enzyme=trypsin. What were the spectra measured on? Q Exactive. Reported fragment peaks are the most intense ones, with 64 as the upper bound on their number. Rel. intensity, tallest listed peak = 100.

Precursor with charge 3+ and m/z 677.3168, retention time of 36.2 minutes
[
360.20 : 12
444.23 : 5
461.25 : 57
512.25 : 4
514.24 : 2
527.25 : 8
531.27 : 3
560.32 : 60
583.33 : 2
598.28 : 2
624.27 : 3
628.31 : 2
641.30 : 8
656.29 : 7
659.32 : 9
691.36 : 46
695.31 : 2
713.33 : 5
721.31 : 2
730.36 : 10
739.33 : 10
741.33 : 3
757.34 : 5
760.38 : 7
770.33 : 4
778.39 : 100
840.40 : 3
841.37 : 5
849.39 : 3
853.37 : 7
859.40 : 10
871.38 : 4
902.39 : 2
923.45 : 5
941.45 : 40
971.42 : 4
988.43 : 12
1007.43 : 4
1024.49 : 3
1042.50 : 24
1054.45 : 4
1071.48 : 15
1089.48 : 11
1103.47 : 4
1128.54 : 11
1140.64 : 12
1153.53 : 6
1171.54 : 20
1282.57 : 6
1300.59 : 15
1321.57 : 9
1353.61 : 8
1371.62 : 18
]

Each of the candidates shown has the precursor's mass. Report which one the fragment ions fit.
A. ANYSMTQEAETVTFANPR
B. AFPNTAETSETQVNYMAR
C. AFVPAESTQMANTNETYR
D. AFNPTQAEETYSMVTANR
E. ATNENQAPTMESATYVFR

AFNPTQAEETYSMVTANR, labeled D.

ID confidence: 99%
Interpreted peaks:
y3	360.20
y4	461.25
y5	560.32
PTQAEE internal	656.29
b6	659.32
y6	691.36
b7-NH3	713.33
b7	730.36
y13-H2O 2+	741.33
y7-H2O	760.38
y7	778.39
y15 2+	849.39
b8	859.40
y8-H2O	923.45
y8	941.45
b9-NH3	971.42
b9	988.43
y9-H2O	1024.49
y9	1042.50
b10-H2O	1071.48
b10	1089.48
y10-H2O	1153.53
y10	1171.54
y11-H2O	1282.57
y11	1300.59
b12-H2O	1321.57
y12-H2O	1353.61
y12	1371.62